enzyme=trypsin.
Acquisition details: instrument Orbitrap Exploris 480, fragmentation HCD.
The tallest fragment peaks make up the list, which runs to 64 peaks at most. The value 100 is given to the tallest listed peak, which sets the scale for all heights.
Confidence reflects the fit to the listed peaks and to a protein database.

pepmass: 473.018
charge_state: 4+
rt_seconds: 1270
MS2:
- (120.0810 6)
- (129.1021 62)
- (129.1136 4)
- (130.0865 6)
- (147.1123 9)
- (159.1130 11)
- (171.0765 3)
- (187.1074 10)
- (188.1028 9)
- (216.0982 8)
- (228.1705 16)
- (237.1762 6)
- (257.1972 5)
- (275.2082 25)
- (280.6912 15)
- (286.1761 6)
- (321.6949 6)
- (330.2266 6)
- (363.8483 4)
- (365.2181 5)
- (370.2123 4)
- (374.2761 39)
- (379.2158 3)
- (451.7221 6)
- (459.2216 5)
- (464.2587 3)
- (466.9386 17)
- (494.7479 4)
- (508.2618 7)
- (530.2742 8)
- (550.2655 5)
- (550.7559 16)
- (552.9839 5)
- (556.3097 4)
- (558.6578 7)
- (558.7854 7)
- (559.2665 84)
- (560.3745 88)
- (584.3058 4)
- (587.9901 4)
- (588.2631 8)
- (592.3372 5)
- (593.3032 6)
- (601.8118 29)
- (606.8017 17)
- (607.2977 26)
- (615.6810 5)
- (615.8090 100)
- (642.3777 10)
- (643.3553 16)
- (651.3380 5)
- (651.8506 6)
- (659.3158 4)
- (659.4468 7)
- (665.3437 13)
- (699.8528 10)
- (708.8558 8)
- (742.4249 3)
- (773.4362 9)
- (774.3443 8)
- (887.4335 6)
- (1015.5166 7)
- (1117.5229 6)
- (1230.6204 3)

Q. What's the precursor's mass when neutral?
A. (m/z − 1.00728) × 4 = 1888.043 Da.

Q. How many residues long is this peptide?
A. Peptide length = 16 residues.

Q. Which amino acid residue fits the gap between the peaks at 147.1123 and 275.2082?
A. They sit 128.0959 apart, and that matches lysine (K) (residue mass 128.0950).

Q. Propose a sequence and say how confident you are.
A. {"NTKDEPRFELVSVVKK": "high, 99%"}

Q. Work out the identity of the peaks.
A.
y1: 147.11
y2: 275.21
y3: 374.28
y4²⁺: 237.18
y5: 560.37
y5²⁺: 280.69
y6: 659.45
y6²⁺: 330.23
y13²⁺: 773.44
y14³⁺: 558.66
y15³⁺: 592.34
b2: 216.10
b4: 459.22
b5: 588.26
b8²⁺: 494.75
b9: 1117.52
b9²⁺: 559.27
b10: 1230.62
b10²⁺: 615.81
b11²⁺: 665.34
b12²⁺: 708.86
y1-H2O: 129.10
y1-NH3: 130.09
y2-H2O: 257.20
b9-H2O²⁺: 550.27
b9-NH3²⁺: 550.76
b10-H2O²⁺: 606.80
b10-NH3²⁺: 607.30
b12-H2O²⁺: 699.85
a2: 188.10
int VS-CO: 159.11
int VS: 187.11
int VK: 228.17
int VSV: 286.18
int EPRF: 530.27
int PRFEL: 643.36
int PRFELV: 742.42
Imm-F: 120.08
Imm-R: 129.11

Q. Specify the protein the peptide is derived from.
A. Uncharacterized protein (Amuc_1099, B2UR40), residues 214 to 229.

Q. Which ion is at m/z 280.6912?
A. Ion y5²⁺ is the peak at m/z 280.6912: the last 5 residues (SVVKK), charge 2+.